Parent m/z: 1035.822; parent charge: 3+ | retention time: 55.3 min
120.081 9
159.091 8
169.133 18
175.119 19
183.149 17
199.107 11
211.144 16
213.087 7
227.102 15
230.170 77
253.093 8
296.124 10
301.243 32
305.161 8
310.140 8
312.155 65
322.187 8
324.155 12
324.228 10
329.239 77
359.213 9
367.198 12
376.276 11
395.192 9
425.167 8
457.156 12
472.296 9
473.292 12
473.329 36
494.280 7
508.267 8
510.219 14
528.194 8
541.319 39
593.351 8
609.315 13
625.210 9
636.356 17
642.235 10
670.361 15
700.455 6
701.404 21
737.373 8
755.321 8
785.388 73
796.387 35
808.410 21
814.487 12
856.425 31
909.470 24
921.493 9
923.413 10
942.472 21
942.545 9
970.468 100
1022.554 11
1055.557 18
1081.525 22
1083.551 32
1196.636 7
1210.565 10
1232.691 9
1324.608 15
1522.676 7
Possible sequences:
  (tmt)-VPDEDANLIPPEM(ox)DNEC(cam)IAQTWFR	secure
PTMs: a TMT 6/10/11-plex tag on the N-terminus, oxidation on M13 and carbamidomethylation on C17 | Molecular formula: C132[13C]4H206N33[15N]O45S2 | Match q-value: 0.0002 | Protein: Ral GTPase-activating protein subunit beta (Ralgapb, P86410) | Taxon: Rattus norvegicus | Residues the ladder does not order: P2-D3, P10-D14
Matched peaks:
175.119 → y1 +R
322.187 → y2 +F
508.267 → y3 +W
609.315 → y4 +T
305.161 → y4^2
737.373 → y5 +Q
808.410 → y6 +A
921.493 → y7 +I
1081.525 → y8 +C(cam)
1210.565 → y9 +E
1324.608 → y10 +N
329.239 → b1 +(tmt)-V
541.319 → b3 +PD
670.361 → b4 +E
785.388 → b5 +D
856.425 → b6 +A
970.468 → b7 +N
1083.551 → b8 +L
1196.636 → b9 +I
1522.676 → y12-64
301.243 → a1
942.472 → a7
1055.557 → a8
183.149 → int. IP-28
199.107 → int. PE-28
211.144 → int. IP
213.087 → int. PD
227.102 → int. PE
324.155 → int. PPE
324.228 → int. LIP
457.156 → int. PDED
528.194 → int. PDEDA
642.235 → int. PDEDAN
120.081 → F immonium
159.091 → W immonium
230.170 → intact tag

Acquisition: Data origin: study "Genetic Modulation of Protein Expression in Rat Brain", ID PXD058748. Organism: Rattus norvegicus. Digestion protease: trypsin. Peptides were fragmented with HCD and the spectra were recorded on Orbitrap Fusion.